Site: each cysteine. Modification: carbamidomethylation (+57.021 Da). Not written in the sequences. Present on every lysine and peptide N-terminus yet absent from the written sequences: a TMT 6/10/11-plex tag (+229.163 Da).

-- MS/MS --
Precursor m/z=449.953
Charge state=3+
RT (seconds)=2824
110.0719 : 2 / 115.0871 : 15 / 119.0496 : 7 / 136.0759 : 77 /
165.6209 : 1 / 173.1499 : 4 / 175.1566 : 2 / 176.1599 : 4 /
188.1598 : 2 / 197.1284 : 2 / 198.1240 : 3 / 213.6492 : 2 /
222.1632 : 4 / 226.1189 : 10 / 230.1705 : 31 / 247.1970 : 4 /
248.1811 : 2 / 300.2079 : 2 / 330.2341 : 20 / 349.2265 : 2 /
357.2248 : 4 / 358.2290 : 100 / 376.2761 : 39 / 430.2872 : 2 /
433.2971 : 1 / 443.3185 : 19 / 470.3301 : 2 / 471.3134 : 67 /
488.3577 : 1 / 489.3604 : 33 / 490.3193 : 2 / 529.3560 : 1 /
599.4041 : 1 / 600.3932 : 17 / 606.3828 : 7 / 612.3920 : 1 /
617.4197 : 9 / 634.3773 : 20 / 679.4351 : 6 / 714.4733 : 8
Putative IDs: {"QIYPQLK": "99%"}
PTMs: only the fixed ones
Chemical formula: C58[13C]8H108N12[15N]2O15
Monoisotopic mass: 1346.8328 Da
Backbone bonds with an ion: 6 of 6
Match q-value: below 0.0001
Protein match: 3-hydroxyisobutyryl-CoA hydrolase, mitochondrial (Hibch, Q8QZS1)
Location: 66-72
Observed mass: 1346.837 Da
Peak identities:
* 136.08 = imm. Y
* 198.12 = int(PQ-CO)
* 226.12 = int(PQ)
* 230.17 = cleaved tag
* 330.23 = a1
* 349.23 = y4-NH3²⁺
* 358.23 = b1
* 376.28 = y1
* 443.32 = a2
* 471.31 = b2
* 489.36 = y2
* 599.40 = y3-H2O
* 600.39 = y3-NH3
* 606.38 = a3
* 617.42 = y3
* 634.38 = b3
* 714.47 = y4

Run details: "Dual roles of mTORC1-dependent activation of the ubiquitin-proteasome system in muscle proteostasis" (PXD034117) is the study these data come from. The sample was obtained from Mus musculus. Experimental condition: material: skeletal muscle. Digest: trypsin. The peptides were measured on Q Exactive HF.